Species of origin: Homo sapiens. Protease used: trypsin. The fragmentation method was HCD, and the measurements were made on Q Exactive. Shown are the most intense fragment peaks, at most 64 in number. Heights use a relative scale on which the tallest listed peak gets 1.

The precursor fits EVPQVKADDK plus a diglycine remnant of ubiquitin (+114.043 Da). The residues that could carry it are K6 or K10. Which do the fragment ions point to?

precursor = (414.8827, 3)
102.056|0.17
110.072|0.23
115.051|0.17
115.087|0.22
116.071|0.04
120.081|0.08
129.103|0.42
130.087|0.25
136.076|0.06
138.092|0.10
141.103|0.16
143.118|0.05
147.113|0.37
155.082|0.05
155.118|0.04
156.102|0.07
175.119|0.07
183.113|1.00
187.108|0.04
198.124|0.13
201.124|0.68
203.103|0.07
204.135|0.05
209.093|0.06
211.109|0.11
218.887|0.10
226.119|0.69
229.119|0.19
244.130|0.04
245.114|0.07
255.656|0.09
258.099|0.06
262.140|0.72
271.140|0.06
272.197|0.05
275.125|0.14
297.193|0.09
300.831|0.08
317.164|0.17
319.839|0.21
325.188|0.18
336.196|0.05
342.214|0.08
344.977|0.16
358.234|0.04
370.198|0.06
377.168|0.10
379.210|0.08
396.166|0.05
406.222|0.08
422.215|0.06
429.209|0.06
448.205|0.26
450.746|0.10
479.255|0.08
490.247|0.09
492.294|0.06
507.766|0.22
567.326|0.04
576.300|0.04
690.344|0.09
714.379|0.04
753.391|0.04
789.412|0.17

K6, not K10, is consistent with y_1 at 147.113, y_2 at 262.140 and y_4 at 448.205. EVPQVK(+114.04)ADDK, modified at K6.

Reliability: confident
Ion assignments:
102.056: a_1
129.103: y_1-H2O
130.087: y_1-NH3
147.113: y_1
201.124: a_2
211.109: b_2-H2O
229.119: b_2
244.130: y_2-H2O
245.114: y_2-NH3
262.140: y_2
325.188: internal VPQ
377.168: y_3
429.209: internal K(+114.04)AD
448.205: y_4
507.766: y_8++
567.326: internal PQVK(+114.04)
690.344: y_5
753.391: internal PQVK(+114.04)AD
789.412: y_6